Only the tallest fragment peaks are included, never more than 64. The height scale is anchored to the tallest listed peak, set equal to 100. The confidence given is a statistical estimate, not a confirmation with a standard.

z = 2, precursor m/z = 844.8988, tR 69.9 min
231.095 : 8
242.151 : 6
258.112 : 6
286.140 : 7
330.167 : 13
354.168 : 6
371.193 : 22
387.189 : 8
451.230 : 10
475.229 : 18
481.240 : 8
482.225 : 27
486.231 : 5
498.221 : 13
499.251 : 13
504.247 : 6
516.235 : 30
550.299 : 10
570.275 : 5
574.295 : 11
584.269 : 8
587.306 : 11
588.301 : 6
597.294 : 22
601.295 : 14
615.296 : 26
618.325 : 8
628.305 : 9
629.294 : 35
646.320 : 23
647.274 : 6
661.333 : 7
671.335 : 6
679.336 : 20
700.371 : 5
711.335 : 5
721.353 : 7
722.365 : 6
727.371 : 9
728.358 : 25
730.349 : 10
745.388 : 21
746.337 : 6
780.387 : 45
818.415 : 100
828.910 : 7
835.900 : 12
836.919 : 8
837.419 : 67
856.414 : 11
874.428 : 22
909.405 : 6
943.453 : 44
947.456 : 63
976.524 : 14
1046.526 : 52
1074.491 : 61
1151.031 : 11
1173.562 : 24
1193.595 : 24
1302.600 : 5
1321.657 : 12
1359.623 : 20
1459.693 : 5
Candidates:
* TEVGEVMYTEVFER (confidence 99%)
Chemical formula: C74H113N17O26S | Precursor mass error: +4.0 ppm | Explained intensity: 36% | Cleavages seen: 10 of 13 | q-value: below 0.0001 | Precursor neutral mass: 1687.783 Da | Residues the ladder does not order: T1-E2, F12-R14
Peak assignments:
231.095 : 8 b2
242.151 : 6 unassigned
258.112 : 6 unassigned
286.140 : 7 int. EVG
330.167 : 13 b3
354.168 : 6 unassigned
371.193 : 22 unassigned
387.189 : 8 b4
451.230 : 10 y3
475.229 : 18 unassigned
481.240 : 8 unassigned
482.225 : 27 unassigned
486.231 : 5 unassigned
498.221 : 13 b5-H2O
499.251 : 13 unassigned
504.247 : 6 unassigned
516.235 : 30 b5
550.299 : 10 y4
570.275 : 5 unassigned
574.295 : 11 unassigned
584.269 : 8 unassigned
587.306 : 11 a6
588.301 : 6 unassigned
597.294 : 22 b6-H2O
601.295 : 14 unassigned
615.296 : 26 b6
618.325 : 8 unassigned
628.305 : 9 unassigned
629.294 : 35 unassigned
646.320 : 23 unassigned
647.274 : 6 unassigned
661.333 : 7 y5-H2O
671.335 : 6 unassigned
679.336 : 20 y5
700.371 : 5 unassigned
711.335 : 5 unassigned
721.353 : 7 unassigned
722.365 : 6 unassigned
727.371 : 9 unassigned
728.358 : 25 unassigned
730.349 : 10 unassigned
745.388 : 21 unassigned
746.337 : 6 b7
780.387 : 45 y6
818.415 : 100 unassigned
828.910 : 7 unassigned
835.900 : 12 precursor-H2O^2
836.919 : 8 unassigned
837.419 : 67 unassigned
856.414 : 11 unassigned
874.428 : 22 unassigned
909.405 : 6 b8
943.453 : 44 y7
947.456 : 63 unassigned
976.524 : 14 unassigned
1046.526 : 52 unassigned
1074.491 : 61 y8
1151.031 : 11 unassigned
1173.562 : 24 y9
1193.595 : 24 unassigned
1302.600 : 5 y10
1321.657 : 12 unassigned
1359.623 : 20 y11
1459.693 : 5 unassigned

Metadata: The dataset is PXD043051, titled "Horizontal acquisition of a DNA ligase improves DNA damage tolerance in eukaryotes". Taxon: Adineta vaga. Conditions of this sample: material: whole animal soluble protein extract. Proteolytic enzyme: trypsin. Mass spectrometer: timsTOF Pro.